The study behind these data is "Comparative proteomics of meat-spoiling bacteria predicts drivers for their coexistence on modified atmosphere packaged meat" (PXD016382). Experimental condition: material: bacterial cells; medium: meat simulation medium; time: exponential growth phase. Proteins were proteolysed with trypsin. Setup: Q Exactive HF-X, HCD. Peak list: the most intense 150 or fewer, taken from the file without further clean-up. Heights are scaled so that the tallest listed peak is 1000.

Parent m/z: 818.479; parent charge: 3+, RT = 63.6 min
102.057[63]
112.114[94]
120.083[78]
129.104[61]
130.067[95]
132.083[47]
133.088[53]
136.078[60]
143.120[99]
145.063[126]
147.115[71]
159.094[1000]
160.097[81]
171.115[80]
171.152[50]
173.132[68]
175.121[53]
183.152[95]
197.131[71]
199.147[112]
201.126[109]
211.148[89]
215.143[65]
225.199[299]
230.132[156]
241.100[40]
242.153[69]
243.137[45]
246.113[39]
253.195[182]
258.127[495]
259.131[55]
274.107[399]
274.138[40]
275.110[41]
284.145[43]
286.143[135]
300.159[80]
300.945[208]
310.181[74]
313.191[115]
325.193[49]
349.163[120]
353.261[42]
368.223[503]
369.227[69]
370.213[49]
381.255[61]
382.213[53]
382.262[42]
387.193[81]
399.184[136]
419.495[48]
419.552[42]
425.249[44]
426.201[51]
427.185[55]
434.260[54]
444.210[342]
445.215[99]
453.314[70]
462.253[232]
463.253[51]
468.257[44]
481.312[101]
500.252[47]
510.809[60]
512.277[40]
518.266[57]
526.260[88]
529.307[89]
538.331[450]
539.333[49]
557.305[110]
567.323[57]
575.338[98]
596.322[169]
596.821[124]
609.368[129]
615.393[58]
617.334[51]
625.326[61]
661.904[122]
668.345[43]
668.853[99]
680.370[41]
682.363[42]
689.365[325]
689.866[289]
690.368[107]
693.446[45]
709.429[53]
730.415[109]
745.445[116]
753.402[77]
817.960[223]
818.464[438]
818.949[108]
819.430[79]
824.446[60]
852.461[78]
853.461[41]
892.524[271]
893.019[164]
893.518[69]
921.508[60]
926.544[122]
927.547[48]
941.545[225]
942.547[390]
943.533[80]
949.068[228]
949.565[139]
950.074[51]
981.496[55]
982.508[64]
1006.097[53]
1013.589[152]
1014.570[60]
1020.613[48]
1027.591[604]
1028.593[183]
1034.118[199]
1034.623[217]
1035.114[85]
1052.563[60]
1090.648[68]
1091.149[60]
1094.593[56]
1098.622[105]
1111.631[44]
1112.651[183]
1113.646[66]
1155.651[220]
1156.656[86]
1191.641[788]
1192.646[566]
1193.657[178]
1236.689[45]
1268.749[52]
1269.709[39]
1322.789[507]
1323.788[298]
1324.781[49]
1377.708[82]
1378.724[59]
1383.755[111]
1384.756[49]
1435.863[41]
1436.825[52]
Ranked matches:
1. SGELGILPGH[Carbamidomethyl]IPLVSPVDIDIVR (prob. 70%)
Precursor neutral mass: 2452.415 Da
Ion assignments: 102.06 imm. E; 145.06 b2; 175.12 y1; 246.11 a3; 274.11 b3; 275.11 b3 isotope; 300.16 GEL internal; 381.26 GILP internal; 387.19 b4; 426.20 b5-H2O; 444.21 b5; 445.22 b5 isotope; 462.25 LPGH[Carbamidomethyl] internal; 463.25 LPGH[Carbamidomethyl] internal isotope; 557.31 b11-H2O^2+; 615.39 y5; 661.90 y12^2+; 709.43 y13-H2O^2+; 730.42 y6; 892.52 y16^2+; 893.02 y16^2+ isotope; 893.52 y16^2+ 2nd isotope; 926.54 y8; 927.55 y8 isotope; 949.07 y17^2+; 949.57 y17^2+ isotope; 950.07 y17^2+ 2nd isotope; 1013.59 y9; 1034.12 y19^2+; 1034.62 y19^2+ isotope; 1090.65 y20^2+; 1091.15 y20^2+ isotope; 1112.65 y10; 1113.65 y10 isotope; 1322.79 y12; 1323.79 y12 isotope; 1324.78 y12 2nd isotope; 1435.86 y13